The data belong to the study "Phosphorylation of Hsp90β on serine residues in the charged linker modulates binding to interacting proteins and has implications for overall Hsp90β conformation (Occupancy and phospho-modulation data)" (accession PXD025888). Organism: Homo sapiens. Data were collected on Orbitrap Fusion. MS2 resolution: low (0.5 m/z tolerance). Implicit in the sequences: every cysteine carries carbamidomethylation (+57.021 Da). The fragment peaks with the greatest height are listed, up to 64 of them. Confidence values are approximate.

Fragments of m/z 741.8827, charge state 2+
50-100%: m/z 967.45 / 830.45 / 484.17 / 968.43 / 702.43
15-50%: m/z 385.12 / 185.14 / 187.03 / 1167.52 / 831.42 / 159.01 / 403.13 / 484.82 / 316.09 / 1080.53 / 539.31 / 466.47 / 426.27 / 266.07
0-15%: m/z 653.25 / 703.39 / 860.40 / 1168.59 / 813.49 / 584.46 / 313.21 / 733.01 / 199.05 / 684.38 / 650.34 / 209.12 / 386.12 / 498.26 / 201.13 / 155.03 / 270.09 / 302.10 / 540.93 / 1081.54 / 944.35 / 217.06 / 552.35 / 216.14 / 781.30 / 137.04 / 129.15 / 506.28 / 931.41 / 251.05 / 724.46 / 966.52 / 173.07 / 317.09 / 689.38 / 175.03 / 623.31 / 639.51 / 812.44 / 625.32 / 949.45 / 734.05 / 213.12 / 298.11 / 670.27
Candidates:
* DAESIHQYLLQR[Label:13C(6)15N(4)] [firm, 99%]
Matched intensity: 72%
Bonds covered: 10 of 11
Peaks accounted for:
ion	m/z
y7	967.45
y6	830.45
y7^2	484.17
y7 M+1	968.43
y5	702.43
b4-H2O	385.12
y1	185.14
b2	187.03
y9	1167.52
y6 M+1	831.42
a2	159.01
b4	403.13
b3	316.09
y8	1080.53
y4	539.31
y3	426.27
b6	653.25
y5 M+1	703.39
y9 M+1	1168.59
y9^2	584.46
y2	313.21
prec-H2O^2	733.01
y5-H2O or y11^2	684.38
b4-H2O M+1	386.12
b5-H2O	498.26
y8^2	540.93
y8 M+1	1081.54
b8	944.35
b7	781.30
y6-H2O	812.44
a6	625.32
y7-H2O	949.45
b3-H2O	298.11